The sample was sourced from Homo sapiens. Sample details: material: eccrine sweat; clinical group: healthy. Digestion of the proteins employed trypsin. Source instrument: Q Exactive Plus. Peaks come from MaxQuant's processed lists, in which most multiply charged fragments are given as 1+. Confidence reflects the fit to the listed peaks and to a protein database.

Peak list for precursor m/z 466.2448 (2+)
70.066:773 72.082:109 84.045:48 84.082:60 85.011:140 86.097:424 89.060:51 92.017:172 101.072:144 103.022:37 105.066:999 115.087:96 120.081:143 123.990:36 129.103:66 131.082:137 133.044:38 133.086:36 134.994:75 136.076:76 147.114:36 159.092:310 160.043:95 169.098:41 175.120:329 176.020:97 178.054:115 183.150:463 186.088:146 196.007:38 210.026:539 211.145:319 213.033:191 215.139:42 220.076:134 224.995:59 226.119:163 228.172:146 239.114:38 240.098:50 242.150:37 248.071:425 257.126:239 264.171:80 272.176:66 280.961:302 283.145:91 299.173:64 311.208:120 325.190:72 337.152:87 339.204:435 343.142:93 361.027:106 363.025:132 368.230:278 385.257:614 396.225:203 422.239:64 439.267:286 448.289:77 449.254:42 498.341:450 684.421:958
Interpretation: SC[Carbamidomethyl]WLPLR
Match probability: 90%
Modified residues: carbamidomethylation on C2 | Monoisotopic mass: 930.4746 Da | Source protein: Acyl-protein thioesterase 1 (LYPLA1, O75608) | Location: 143-149 | Termini: one end was not made by the enzyme | Residues the ladder does not order: S1-C2, P5-L6
Identified fragments:
70.066 773 immonium P
72.082 109 n/a
84.045 48 n/a
84.082 60 n/a
85.011 140 n/a
86.097 424 immonium L/I
89.060 51 n/a
92.017 172 n/a
101.072 144 n/a
103.022 37 n/a
105.066 999 n/a
115.087 96 n/a
120.081 143 n/a
123.990 36 n/a
129.103 66 n/a
131.082 137 n/a
133.044 38 immonium C(cam)
133.086 36 n/a
134.994 75 n/a
136.076 76 n/a
147.114 36 n/a
159.092 310 immonium W
160.043 95 n/a
169.098 41 n/a
175.120 329 y1
176.020 97 n/a
178.054 115 n/a
183.150 463 n/a
186.088 146 n/a
196.007 38 n/a
210.026 539 n/a
211.145 319 n/a
213.033 191 n/a
215.139 42 n/a
220.076 134 a2
224.995 59 n/a
226.119 163 n/a
228.172 146 n/a
239.114 38 n/a
240.098 50 n/a
242.150 37 n/a
248.071 425 b2
257.126 239 n/a
264.171 80 n/a
272.176 66 n/a
280.961 302 n/a
283.145 91 n/a
299.173 64 n/a
311.208 120 n/a
325.190 72 n/a
337.152 87 n/a
339.204 435 n/a
343.142 93 n/a
361.027 106 n/a
363.025 132 n/a
368.230 278 y3-NH3
385.257 614 y3
396.225 203 n/a
422.239 64 n/a
439.267 286 n/a
448.289 77 n/a
449.254 42 n/a
498.341 450 y4
684.421 958 y5